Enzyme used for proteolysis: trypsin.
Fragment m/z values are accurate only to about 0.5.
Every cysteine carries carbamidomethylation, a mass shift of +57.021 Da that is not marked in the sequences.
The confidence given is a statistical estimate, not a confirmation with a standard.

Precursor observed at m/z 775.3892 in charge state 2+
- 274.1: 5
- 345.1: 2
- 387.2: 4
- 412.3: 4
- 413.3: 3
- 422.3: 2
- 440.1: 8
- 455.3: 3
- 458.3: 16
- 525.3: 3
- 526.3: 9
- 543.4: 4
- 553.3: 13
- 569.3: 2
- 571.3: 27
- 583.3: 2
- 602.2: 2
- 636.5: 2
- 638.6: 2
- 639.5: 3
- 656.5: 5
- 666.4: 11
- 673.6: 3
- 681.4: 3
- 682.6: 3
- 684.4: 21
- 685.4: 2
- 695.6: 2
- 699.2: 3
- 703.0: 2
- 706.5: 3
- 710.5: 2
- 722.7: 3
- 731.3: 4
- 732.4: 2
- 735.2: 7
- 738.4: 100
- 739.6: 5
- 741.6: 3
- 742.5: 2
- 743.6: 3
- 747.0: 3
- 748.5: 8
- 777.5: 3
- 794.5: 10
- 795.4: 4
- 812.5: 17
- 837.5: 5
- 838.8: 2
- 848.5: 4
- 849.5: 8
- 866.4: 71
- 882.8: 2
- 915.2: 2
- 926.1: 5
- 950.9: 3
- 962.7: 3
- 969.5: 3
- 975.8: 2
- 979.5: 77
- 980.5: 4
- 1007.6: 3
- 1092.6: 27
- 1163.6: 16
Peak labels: y4 (526.3); y6 +PD (738.4); y7 +Q (866.4); y8 +I (979.5); y9 +L (1092.6); y10 +A (1163.6); b3 +TGD (274.1); b4 +I (387.2); b5 +A (458.3); b6 +L (571.3); b7 +I (684.4); b8 +Q (812.5); y7-H2O (848.5); b6-H2O (553.3); b7-H2O (666.4); b8-H2O (794.5); b10-NH3 (1007.6); a6 (543.4); b7 M+1 (685.4); y8 M+1 (980.5)
Peptide: TGDIALIQPDGYMR
Estimated confidence: 99%
Lower-ranked matches: none close
Modifications: none | Elemental formula: C67H108N18O22S | Precursor error: +2.1 ppm | Explained intensity: 75% | Observed mass: 1548.764 Da